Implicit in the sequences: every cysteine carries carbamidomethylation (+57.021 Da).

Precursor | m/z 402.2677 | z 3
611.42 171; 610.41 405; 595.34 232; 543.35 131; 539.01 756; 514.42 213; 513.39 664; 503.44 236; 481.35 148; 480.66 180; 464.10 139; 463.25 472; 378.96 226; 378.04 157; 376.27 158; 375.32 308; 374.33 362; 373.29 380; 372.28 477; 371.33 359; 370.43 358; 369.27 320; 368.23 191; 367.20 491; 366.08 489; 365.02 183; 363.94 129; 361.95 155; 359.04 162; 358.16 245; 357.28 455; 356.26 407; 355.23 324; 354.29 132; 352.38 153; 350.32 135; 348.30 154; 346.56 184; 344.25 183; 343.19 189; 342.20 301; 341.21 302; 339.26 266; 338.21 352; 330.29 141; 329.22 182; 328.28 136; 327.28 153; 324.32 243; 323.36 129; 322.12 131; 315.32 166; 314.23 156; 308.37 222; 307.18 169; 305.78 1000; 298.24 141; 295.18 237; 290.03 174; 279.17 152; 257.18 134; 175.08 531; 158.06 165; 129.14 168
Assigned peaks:
mz,ion
175.08,y1 +R
513.39,y4 +PLK
610.41,y5 +P
305.78,y5(2+)
503.44,y9(2+)
539.01,y10(2+) +A
257.18,b3 +KAG
595.34,b6 +KPL
298.24,b6(2+)
514.42,y4 M+1
611.42,y5 M+1
Proposed peptide: KAGKPLPPLKR - 99%
Mods: none
Error: -0.2 ppm
Backbone bonds with an ion: 6 of 10
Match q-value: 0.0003
Observed mass: 1203.781 Da
Order taken from the database: K4-L6, P8-K10

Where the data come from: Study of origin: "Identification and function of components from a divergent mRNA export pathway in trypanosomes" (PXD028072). Organism: Trypanosoma cruzi Dm28c. Sample conditions: strain: Dm28c; genotype: wild type. For digestion, trypsin was used. The peptides were measured on LTQ Orbitrap XL ETD. Low-resolution MS/MS; allow 0.5 m/z on fragment masses.